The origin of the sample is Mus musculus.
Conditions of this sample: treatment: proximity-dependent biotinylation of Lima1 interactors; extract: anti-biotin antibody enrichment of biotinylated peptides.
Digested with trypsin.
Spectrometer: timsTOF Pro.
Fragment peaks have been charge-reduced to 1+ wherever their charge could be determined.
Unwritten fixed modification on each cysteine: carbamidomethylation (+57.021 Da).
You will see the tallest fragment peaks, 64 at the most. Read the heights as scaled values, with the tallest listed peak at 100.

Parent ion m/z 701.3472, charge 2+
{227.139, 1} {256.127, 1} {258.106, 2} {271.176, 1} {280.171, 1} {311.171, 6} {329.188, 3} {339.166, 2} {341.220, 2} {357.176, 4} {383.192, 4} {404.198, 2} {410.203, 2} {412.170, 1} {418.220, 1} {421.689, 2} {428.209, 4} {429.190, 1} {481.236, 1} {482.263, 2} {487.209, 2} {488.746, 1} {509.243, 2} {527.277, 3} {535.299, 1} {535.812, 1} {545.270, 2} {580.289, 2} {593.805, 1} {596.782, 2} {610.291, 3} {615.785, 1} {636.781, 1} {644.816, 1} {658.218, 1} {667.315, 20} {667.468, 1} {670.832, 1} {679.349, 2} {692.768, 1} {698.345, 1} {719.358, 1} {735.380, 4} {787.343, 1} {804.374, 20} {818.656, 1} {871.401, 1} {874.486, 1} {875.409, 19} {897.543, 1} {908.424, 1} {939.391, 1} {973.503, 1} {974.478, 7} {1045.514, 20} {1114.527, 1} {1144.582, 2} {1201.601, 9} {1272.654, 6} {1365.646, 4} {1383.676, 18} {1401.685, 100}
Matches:
- EAGVAVAHGTYGNR (confidence 0.99)
Chemical formula: C59H92N20O20
Error: +0.1 ppm
Share of listed intensity explained: 74%
Backbone bonds with an ion: 10 of 13
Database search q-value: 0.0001
Protein: D-aminoacyl-tRNA deacylase 2 (Dtd2, Q8BHA3)
Species: Mus musculus
Cleavage: one end was not made by the enzyme
Peak identities: [(258.11, "b3"), (339.17, "b4-18"), (341.22, "int(VAVA)"), (357.18, "b4"), (410.20, "b5-18"), (428.21, "b5"), (509.24, "y4"), (527.28, "b6"), (610.29, "y5"), (667.32, "y6"), (735.38, "b8"), (787.34, "y7-17"), (804.37, "y7"), (875.41, "y8"), (974.48, "y9"), (1045.51, "y10"), (1144.58, "y11"), (1201.60, "y12"), (1272.65, "y13"), (1401.69, "prec")]